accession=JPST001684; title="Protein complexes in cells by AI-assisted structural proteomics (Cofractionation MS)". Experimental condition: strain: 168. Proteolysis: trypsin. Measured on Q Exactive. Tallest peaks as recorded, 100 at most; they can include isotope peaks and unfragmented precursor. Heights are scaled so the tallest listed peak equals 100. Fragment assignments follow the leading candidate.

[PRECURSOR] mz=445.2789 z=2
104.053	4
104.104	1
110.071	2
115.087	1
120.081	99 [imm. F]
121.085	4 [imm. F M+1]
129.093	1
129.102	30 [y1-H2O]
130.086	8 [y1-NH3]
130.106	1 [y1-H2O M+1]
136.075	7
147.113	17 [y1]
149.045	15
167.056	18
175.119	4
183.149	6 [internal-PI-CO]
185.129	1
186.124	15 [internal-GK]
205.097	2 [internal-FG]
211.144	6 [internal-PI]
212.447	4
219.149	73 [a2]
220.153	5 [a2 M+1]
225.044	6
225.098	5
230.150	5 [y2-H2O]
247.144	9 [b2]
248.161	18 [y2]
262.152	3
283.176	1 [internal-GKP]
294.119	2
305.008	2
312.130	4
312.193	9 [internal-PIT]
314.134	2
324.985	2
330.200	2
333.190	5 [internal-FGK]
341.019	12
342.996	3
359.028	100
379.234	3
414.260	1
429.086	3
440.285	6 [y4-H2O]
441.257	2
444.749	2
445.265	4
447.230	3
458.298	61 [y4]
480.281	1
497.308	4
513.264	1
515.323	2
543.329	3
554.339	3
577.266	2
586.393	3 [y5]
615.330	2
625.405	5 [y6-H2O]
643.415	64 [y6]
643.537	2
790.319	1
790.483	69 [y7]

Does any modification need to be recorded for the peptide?
Nope.

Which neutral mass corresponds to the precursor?
888.543 Da, from (m/z − 1.00728) × 2.

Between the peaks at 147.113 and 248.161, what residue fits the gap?
The interval measures 101.048 and matches threonine (T), residue mass 101.048.

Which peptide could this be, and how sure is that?
VFGKPITK
Certainty: 99%
Alternatives: none close

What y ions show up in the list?
y1, y2, y4, y5, y6 and y7.

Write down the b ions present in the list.
b2.

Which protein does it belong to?
Formate-dependent phosphoribosylglycinamide formyltransferase (purT, P39771), residues 345 to 352.